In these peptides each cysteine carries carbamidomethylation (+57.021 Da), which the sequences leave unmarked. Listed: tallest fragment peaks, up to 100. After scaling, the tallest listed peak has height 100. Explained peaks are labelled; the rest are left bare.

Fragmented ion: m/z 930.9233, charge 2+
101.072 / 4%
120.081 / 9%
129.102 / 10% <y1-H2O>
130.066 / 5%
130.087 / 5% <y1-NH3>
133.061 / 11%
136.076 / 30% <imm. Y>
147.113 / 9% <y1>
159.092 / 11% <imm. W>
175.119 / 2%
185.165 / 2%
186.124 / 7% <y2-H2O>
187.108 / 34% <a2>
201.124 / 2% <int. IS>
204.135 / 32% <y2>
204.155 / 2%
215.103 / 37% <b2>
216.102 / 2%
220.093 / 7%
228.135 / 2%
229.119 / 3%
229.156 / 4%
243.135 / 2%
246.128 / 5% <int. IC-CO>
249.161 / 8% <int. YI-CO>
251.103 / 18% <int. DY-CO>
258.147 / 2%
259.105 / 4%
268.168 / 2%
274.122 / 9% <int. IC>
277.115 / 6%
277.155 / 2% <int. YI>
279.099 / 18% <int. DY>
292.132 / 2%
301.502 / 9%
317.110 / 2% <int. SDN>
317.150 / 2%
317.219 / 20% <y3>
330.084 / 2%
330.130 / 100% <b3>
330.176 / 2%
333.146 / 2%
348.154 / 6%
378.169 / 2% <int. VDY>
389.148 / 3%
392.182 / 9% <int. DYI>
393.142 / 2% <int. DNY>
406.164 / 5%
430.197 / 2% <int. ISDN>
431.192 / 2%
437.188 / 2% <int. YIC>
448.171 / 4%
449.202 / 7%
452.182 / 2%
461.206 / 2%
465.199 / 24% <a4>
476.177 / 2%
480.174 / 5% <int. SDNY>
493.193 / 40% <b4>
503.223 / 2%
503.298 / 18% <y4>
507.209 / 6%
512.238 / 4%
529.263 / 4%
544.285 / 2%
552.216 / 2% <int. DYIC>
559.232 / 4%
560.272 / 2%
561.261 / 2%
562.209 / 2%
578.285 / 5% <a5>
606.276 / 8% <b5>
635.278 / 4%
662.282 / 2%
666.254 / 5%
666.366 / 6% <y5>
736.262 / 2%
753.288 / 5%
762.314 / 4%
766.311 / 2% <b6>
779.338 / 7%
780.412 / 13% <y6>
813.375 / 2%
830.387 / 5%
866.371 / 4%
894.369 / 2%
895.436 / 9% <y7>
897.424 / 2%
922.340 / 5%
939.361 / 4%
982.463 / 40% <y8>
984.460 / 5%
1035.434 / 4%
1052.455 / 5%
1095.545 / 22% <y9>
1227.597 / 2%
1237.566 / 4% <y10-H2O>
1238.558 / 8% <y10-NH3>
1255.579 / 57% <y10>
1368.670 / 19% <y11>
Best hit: DVDYICISDNYWLGK
Probability: 0.99
Not ruled out: nothing close
Calculated monoisotopic mass: 1859.8400 Da
Mass error: -4.3 ppm
Intensity explained: 75%
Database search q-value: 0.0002

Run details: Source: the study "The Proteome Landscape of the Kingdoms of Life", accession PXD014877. A survey of the proteomes of about 100 taxonomically diverse organisms from all kingdoms of life (bacteria, archaea, protists, fungi, plants, animals), measured with one standardized workflow using a microstructured chromatography column. Eukaryotic digests were split into 8 high-pH reversed-phase fractions, while prokaryotes were measured as single runs. The data are used to compare proteome composition across species and to train peptide property prediction. Conditions of this sample: organism: Gallus gallus; fraction: high-pH fraction 7. Peptides were generated by digestion with trypsin. Run on Q Exactive, fragmented with HCD.